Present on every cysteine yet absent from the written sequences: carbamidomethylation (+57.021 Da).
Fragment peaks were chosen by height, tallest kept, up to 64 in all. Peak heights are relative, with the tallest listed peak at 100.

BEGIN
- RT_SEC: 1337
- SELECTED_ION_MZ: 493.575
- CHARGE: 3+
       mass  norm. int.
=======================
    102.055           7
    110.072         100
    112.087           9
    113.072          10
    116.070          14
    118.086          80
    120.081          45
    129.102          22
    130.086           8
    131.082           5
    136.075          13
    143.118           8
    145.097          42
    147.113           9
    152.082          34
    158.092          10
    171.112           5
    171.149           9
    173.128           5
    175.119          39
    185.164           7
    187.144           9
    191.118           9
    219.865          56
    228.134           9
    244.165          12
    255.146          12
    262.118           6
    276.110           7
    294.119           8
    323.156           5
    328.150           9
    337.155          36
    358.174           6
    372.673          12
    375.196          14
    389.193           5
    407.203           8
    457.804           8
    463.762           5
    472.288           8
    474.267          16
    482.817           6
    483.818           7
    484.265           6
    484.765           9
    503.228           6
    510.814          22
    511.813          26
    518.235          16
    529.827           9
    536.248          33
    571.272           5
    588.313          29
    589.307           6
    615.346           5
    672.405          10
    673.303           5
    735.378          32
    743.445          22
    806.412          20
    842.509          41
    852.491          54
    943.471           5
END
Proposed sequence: (ac)-HNLEHAFNVAER [90%]
Modifications: acetylation on the N-terminus
Chemical formula: C64H95N21O20
Theoretical neutral mass: 1477.7062 Da
Bonds covered: 9 of 11
Neutral mass: 1477.703 Da
Fragment annotation:
imm E: 102.055
imm H: 110.072
imm R-NH3: 112.087
imm F: 120.081
int(VA-CO): 143.118
a1: 152.082
y1-NH3: 158.092
int(VA): 171.112
y1: 175.119
int(NL): 228.134
int(FN): 262.118
b2-H2O: 276.110
b2: 294.119
b5-H2O 2+: 328.150
b5 2+: 337.155
y3-NH3: 358.174
b6 2+: 372.673
y3: 375.196
b3-H2O: 389.193
b3: 407.203
y4: 474.267
b8 2+: 503.228
b4-H2O: 518.235
b4: 536.248
y5: 588.313
b5: 673.303
y6: 735.378
y7: 806.412
y8: 943.471

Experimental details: Digest: trypsin. The measurements used Q Exactive HF as the mass spectrometer and HCD for fragmentation.